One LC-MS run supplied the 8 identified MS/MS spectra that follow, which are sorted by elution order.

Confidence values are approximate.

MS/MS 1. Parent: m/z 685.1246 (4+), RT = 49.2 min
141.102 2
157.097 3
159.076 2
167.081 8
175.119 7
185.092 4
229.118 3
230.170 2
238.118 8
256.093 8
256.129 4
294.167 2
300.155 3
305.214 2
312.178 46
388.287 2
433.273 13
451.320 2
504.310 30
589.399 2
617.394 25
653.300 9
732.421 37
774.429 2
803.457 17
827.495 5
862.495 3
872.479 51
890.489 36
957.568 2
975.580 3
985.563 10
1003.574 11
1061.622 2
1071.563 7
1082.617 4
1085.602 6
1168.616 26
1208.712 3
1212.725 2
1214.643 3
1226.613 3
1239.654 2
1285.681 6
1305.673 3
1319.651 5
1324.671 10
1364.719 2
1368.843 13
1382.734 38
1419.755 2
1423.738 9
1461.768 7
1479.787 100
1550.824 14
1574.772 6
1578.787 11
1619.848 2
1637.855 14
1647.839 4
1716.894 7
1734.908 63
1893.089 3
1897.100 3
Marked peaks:
175.119 y1 +R
312.178 y2 +H
653.300 y5 +PED
1085.602 y6 +K[TMTpro]
1214.643 y7 +E
1285.681 y8 +A
1382.734 y9 +P
1479.787 y10 +P
1550.824 y11 +A
1637.855 y12 +S
1734.908 y13 +P
433.273 b1 +[TMTpro]-Q
504.310 b2 +A
617.394 b3 +L
732.421 b4 +D
803.457 b5 +A
890.489 b6 +S
1003.574 b7 +L
294.167 y2-H2O
1364.719 y9-H2O
1461.768 y10-H2O
1619.848 y12-H2O
1716.894 y13-H2O
872.479 b6-H2O
985.563 b7-H2O
1082.617 b8-H2O
589.399 a3
862.495 a6
975.580 a7
157.097 internal PS-CO
159.076 internal AS
167.081 internal PS-H2O
185.092 internal PS
229.118 internal LD
238.118 internal PSA-H2O
256.129 internal PSA
300.155 internal ALD
774.429 internal K[TMTpro]PED
827.495 internal PPAEK[TMTpro]
305.214 intact tag
Best candidate: [TMTpro]-QALDASLPSAPPAEK[TMTpro]PEDHR
Chance of being right: 99%
Chemical formula: C107[13C]14H195N29[15N]4O38
Calculated mass: 2736.4692 Da
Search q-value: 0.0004

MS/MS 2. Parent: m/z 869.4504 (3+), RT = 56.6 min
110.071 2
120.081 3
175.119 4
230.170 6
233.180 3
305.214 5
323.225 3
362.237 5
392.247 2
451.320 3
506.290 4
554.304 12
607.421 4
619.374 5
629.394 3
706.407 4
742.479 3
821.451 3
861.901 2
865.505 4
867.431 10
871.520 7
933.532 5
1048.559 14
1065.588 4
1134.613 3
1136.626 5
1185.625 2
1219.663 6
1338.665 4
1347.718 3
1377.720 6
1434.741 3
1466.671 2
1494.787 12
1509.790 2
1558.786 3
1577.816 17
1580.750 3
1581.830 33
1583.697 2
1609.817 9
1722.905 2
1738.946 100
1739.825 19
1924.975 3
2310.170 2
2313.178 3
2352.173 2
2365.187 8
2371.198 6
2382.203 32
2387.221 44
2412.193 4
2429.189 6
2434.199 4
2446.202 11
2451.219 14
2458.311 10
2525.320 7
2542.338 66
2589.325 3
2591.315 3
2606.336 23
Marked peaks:
175.119 y1 +R
607.421 y2 +K[TMTpro]
865.505 y4 +EE
1065.588 y6 +AE
1136.626 y7 +A
1558.786 y10 +FQM[Oxidation]
392.247 b1 +[TMTpro]-S
506.290 b2 +N
619.374 b3 +L
706.407 b4 +S
933.532 b6 +NI
1048.559 b7 +D
1219.663 y8-CH4SO
1347.718 y9-CH4SO
1494.787 y10-CH4SO
1609.817 y11-CH4SO
1722.905 y12-CH4SO
2606.336 p
120.081 Imm-F
305.214 intact tag
Best candidate: [TMTpro]-SNLSNIDFQM[Oxidation]AAEEEK[TMTpro]R
Chance of being right: 90%
Chemical formula: C98[13C]14H182N26[15N]4O38S
Calculated mass: 2605.3303 Da
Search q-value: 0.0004

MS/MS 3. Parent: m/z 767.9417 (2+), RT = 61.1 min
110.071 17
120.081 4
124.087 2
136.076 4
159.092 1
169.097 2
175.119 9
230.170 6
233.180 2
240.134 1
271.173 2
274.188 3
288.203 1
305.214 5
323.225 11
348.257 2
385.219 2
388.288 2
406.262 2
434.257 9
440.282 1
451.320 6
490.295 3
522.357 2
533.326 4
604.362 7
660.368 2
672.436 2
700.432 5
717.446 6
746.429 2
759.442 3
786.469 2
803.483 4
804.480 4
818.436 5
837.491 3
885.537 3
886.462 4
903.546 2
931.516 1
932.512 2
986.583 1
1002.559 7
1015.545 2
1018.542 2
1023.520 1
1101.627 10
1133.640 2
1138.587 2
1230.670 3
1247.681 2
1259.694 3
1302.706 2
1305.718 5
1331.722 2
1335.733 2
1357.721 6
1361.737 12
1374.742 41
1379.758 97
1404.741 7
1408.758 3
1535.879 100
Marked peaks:
175.119 y1 +R
288.203 y2 +I
818.436 y7
931.516 y8 +I
1002.559 y9 +A
1101.627 y10 +V
434.257 b1 +[TMTpro]-E
533.326 b2 +V
604.362 b3 +A
717.446 b4 +I
804.480 b5 +S
903.546 b6 +V
1133.640 b8 +TE
1247.681 b9 +N
271.173 y2-NH3
385.219 y3-NH3
786.469 b5-H2O
885.537 b6-H2O
986.583 b7-H2O
406.262 a1
305.214 intact tag
Best candidate: [TMTpro]-EVAISVTENIR
Chance of being right: 99%
Chemical formula: C60[13C]7H116N16[15N]2O22
Calculated mass: 1533.8687 Da
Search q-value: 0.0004

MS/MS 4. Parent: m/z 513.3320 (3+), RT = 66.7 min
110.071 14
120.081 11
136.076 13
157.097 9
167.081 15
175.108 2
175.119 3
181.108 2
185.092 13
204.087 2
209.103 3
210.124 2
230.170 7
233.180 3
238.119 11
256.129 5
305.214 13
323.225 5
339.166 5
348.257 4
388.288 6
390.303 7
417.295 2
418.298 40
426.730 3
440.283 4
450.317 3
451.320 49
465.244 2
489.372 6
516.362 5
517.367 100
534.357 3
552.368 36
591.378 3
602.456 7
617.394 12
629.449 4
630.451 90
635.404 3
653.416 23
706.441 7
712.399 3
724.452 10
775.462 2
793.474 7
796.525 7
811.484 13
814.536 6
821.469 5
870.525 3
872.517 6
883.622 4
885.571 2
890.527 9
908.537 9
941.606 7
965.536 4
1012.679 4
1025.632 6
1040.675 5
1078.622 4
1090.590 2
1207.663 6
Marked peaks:
451.320 y1 +K[TMTpro]
552.368 y2 +T
653.416 y3 +T
724.452 y4 +A
811.484 y5 +S
908.537 y6 +P
418.298 b1 +[TMTpro]-L
517.367 b2 +V
630.451 b3 +I
814.536 b5 +PS
885.571 b6 +A
534.357 y2-H2O
635.404 y3-H2O
706.441 y4-H2O
793.474 y5-H2O
890.527 y6-H2O
796.525 b5-H2O
390.303 a1
489.372 a2
602.456 a3
157.097 internal PS-CO
167.081 internal PS-H2O
185.092 internal PS
238.119 internal PSA-H2O
256.129 internal PSA
305.214 intact tag
Best candidate: [TMTpro]-LVIPSATTK[TMTpro]
Chance of being right: 99%
Chemical formula: C58[13C]14H126N12[15N]4O19
Calculated mass: 1536.9736 Da
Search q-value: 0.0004

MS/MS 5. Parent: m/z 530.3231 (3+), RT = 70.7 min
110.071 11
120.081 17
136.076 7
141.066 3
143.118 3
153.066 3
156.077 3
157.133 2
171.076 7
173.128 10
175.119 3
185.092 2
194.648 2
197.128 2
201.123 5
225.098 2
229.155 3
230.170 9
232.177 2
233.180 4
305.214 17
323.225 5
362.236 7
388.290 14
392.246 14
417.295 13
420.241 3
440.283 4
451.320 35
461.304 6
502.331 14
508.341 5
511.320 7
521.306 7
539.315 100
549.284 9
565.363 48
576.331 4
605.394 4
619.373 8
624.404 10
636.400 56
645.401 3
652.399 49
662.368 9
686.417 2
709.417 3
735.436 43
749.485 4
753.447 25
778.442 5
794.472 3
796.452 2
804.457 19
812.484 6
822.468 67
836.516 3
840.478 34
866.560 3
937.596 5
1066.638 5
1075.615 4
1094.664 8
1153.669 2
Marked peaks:
451.320 y1 +K[TMTpro]
565.363 y2 +N
636.400 y3 +A
749.485 y4 +I
836.516 y5 +S
392.246 b1 +[TMTpro]-S
539.315 b2 +F
652.399 b3 +I
753.447 b4 +T
840.478 b5 +S
619.373 y3-NH3
521.306 b2-H2O
735.436 b4-H2O
822.468 b5-H2O
511.320 a2
624.404 a3
812.484 a5
173.128 internal SI-CO
201.123 internal SI
120.081 Imm-F
305.214 intact tag
Best candidate: [TMTpro]-SFITSIANK[TMTpro]
Chance of being right: 99%
Chemical formula: C60[13C]14H123N13[15N]4O20
Calculated mass: 1587.9481 Da
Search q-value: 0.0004

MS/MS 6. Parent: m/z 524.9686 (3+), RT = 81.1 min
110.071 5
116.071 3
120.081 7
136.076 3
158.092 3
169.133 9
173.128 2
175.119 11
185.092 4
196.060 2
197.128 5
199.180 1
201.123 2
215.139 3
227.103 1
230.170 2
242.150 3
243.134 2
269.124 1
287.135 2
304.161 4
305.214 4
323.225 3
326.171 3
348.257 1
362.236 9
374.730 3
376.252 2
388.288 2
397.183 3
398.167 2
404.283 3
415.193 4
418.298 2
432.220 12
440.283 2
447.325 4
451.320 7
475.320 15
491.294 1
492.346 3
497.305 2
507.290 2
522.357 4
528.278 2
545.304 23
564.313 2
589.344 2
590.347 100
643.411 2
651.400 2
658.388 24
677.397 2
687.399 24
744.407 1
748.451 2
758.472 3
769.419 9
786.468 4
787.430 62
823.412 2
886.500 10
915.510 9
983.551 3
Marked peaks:
175.119 y1 +R
304.161 y2 +E
432.220 y3 +Q
545.304 y4 +L
658.388 y5 +I
787.430 y6 +E
886.500 y7 +V
983.551 y8 +P
362.236 b1 +[TMTpro]-G
475.320 b2 +L
590.347 b3 +D
687.399 b4 +P
786.468 b5 +V
915.510 b6 +E
158.092 y1-NH3
287.135 y2-NH3
415.193 y3-NH3
528.278 y4-NH3
769.419 y6-H2O
447.325 a2
758.472 a5
169.133 internal PV-CO
197.128 internal PV
215.139 internal EI-CO
242.150 internal LQ
243.134 internal EI
326.171 internal LDP
305.214 intact tag
Best candidate: [TMTpro]-GLDPVEILQER
Chance of being right: 99%
Chemical formula: C63[13C]7H118N16[15N]2O22
Calculated mass: 1571.8844 Da
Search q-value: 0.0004

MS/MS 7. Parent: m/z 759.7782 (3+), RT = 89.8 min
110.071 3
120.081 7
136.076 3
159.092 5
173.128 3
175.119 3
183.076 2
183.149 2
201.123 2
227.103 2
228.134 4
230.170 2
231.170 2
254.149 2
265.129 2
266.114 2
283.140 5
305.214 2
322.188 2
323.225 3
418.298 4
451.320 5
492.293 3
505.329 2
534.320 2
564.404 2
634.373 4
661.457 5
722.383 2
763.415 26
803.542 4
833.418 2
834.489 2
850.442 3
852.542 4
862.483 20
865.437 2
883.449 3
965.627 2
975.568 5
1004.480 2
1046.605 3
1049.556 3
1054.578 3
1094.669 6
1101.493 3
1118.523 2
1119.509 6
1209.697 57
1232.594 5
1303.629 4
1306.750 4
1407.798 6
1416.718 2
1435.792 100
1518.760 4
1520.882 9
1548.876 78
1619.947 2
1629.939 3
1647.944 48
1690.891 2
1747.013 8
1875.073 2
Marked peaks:
231.170 y2 +VL
852.542 b2 +[TMTpro]-K[TMTpro]D
965.627 b3 +I
1094.669 b4 +E
1209.697 b5 +D
1306.750 b6 +P
1435.792 b7 +E
1548.876 b8 +I
1647.944 b9 +V
1747.013 b10 +V
1875.073 b11 +Q
1629.939 b9-H2O
1407.798 a7
1520.882 a8
1619.947 a9
173.128 internal TV-CO
201.123 internal TV
227.103 internal PE
228.134 internal VQ
305.214 intact tag
Best candidate: [TMTpro]-K[TMTpro]DIEDPEIVVQATVL
Chance of being right: 99%
Chemical formula: C90[13C]14H175N19[15N]4O32
Calculated mass: 2276.3125 Da
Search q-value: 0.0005

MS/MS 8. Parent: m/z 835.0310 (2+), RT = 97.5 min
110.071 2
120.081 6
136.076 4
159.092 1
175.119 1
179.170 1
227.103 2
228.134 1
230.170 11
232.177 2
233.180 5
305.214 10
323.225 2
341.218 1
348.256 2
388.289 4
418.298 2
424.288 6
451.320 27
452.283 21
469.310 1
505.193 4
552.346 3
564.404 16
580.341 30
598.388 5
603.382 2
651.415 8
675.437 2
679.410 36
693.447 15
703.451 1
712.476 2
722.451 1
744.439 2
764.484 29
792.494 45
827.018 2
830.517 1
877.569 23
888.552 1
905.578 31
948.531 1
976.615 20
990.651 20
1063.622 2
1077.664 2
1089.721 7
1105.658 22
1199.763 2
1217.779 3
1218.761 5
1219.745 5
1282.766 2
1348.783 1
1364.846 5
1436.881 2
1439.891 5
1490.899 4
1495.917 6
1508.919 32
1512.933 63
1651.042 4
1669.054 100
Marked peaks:
451.320 y1 +K[TMTpro]
564.404 y2 +L
693.447 y3 +E
764.484 y4 +A
877.569 y5 +L
990.651 y6 +L
1089.721 y7 +V
1217.779 y8 +Q
452.283 b1 +[TMTpro]-F
580.341 b2 +Q
679.410 b3 +V
792.494 b4 +L
905.578 b5 +L
976.615 b6 +A
1105.658 b7 +E
675.437 y3-H2O
1199.763 y8-H2O
888.552 b5-NH3
424.288 a1
552.346 a2
651.415 a3
1077.664 a7
1669.054 p
228.134 internal QV
341.218 internal QVL
120.081 Imm-F
305.214 intact tag
Best candidate: [TMTpro]-FQVLLAELK[TMTpro]
Chance of being right: 99%
Chemical formula: C67[13C]14H135N13[15N]4O19
Calculated mass: 1668.0471 Da
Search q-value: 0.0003

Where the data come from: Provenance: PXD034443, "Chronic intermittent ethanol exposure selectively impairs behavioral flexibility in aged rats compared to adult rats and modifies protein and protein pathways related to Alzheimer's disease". Material from Rattus norvegicus was analysed. Recorded for this sample: material: hippocampus; time: young adult (8 weeks old at start); tmt mix: ethanol gavage and water gavage rats; fraction: 20. The peptides come from proteins digested with trypsin. Spectrometer: Q Exactive HF.